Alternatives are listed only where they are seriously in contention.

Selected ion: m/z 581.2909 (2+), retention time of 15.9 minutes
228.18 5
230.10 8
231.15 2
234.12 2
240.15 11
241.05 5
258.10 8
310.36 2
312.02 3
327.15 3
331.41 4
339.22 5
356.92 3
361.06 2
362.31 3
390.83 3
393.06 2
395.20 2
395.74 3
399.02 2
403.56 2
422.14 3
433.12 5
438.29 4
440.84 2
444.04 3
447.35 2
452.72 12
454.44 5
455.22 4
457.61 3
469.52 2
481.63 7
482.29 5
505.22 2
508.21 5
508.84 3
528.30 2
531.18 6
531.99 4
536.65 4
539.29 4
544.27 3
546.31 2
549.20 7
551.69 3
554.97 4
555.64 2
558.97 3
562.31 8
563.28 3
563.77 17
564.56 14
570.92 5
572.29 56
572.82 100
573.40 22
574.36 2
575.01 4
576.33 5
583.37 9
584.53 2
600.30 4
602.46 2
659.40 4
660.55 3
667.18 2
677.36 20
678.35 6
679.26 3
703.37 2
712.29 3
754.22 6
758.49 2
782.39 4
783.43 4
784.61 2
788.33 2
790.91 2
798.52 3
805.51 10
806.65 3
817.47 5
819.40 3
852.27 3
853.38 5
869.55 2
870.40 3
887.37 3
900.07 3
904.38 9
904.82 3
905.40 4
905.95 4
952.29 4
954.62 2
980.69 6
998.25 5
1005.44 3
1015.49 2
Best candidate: QEVKDEASQK (near certain, 99%)
Modifications: none
Elemental formula: C47H80N14O20
Theoretical neutral mass: 1160.5673 Da
Mass error: -0.1 ppm
Matched intensity: 31%
Cleavages seen: 5 of 9
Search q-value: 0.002
Neutral mass: 1160.567 Da
Order not fixed by the main ion series: Q1-E2, E6-A7, S8-K10
Peak assignments: prec-18(2+) = 572.29, y6 = 677.36, y8(2+) = 452.72, b2-18 = 240.15, y7 = 805.51, y8 = 904.38, b5-17 = 583.37, y5 = 562.31, b2 = 258.10, a2 = 230.10, y6 iso1 = 678.35, b7-18 = 782.39, b5 = 600.30, y5-18 = 544.27, y3 = 362.31, b8-17 = 870.40, y5 iso1 = 563.28, y7 iso1 = 806.65, b6-17 = 712.29, b5-17 iso1 = 584.53

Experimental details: The biological material was derived from Arabidopsis thaliana. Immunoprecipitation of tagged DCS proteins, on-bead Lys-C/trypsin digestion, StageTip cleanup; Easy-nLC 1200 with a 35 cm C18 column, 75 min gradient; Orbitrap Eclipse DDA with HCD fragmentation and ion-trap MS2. The sample: genotype: DCS6 overexpression (YFP tag); treatment: immunoprecipitation bait DCS6 (YFP tag). Protease: trypsin. Method used for fragmentation: HCD. Fragments were measured at unit resolution, so match them within 0.5 m/z.